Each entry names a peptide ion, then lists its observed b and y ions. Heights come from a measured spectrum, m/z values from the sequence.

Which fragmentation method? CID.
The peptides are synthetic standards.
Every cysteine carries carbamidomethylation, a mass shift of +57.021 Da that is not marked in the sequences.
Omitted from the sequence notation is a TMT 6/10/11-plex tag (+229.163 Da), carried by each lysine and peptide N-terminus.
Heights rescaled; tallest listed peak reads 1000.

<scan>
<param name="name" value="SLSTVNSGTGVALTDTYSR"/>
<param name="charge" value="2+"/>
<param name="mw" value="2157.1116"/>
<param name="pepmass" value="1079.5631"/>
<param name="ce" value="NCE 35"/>
<MZ>317.202 425.214 430.286 517.318 526.262 618.366 641.289 717.434 742.337 831.477 855.421 918.509 921.466 926.458 975.531 1025.526 1082.548 1133.600 1183.595 1232.668 1240.617 1303.706 1327.649 1416.790 1441.692 1517.837 1540.760 1632.864 1641.808 1728.840 1733.912 1841.924 1896.975 1984.007</MZ>
<I>60 40 180 200 1000 280 100 340 220 380 220 200 10 470 170 100 20 150 110 340 310 230 320 180 640 80 210 520 170 210 30 50 10 40</I>
<annotation>"b1" "y3" "b2" "b3" "y4" "b4" "y5" "b5" "y6" "b6" "y7" "b7" "y18²⁺" "y8" "b8" "y9" "y10" "b10" "y11" "b11" "y12" "b12" "y13" "b13" "y14" "b14" "y15" "b15" "y16" "y17" "b16" "y18" "b17" "b18"</annotation>
</scan>

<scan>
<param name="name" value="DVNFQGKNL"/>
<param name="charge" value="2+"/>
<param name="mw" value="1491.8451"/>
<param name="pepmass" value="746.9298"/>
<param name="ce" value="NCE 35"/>
<MZ>345.197 444.266 558.308 574.835 603.403 624.361 660.424 681.383 705.377 788.483 833.435 890.457 935.551 1049.594 1148.662 1247.715</MZ>
<I>460 110 130 30 70 410 280 1000 110 120 190 50 170 260 410 10</I>
<annotation>"b1" "b2" "b3" "y8²⁺" "y3" "b7²⁺" "y4" "b8²⁺" "b4" "y5" "b5" "b6" "y6" "y7" "y8" "b7"</annotation>
</scan>

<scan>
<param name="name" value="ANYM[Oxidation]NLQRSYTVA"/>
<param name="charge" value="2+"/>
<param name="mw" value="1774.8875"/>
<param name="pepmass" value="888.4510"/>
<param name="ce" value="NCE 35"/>
<MZ>301.207 415.250 526.280 540.266 578.314 618.821 662.337 681.330 696.367 725.349 738.351 743.869 794.393 824.426 839.392 843.927 937.510 952.476 1051.553 1080.535 1198.589 1236.636 1361.652 1475.695 1486.731 1587.779</MZ>
<I>70 80 10 10 100 90 90 30 110 60 30 410 1000 160 880 910 70 100 90 80 100 10 40 70 30 10</I>
<annotation>"b1" "b2" "y9²⁺" "y5" "b3" "b8²⁺" "b9²⁺" "y11²⁺" "y6" "b4" "y12²⁺" "b10²⁺" "b11²⁺" "y7" "b5" "b12²⁺" "y8" "b6" "y9" "b7" "y10" "b8" "y11" "y12" "b10" "b11"</annotation>
</scan>

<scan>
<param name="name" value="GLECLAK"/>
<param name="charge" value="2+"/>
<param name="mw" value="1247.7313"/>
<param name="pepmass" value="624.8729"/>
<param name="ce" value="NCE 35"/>
<MZ>287.192 376.276 400.276 447.313 529.318 560.397 689.349 720.428 802.433 849.470 873.470 962.554</MZ>
<I>310 740 390 740 1000 350 440 1000 500 570 530 200</I>
<annotation>"b1" "y1" "b2" "y2" "b3" "y3" "b4" "y4" "b5" "y5" "b6" "y6"</annotation>
</scan>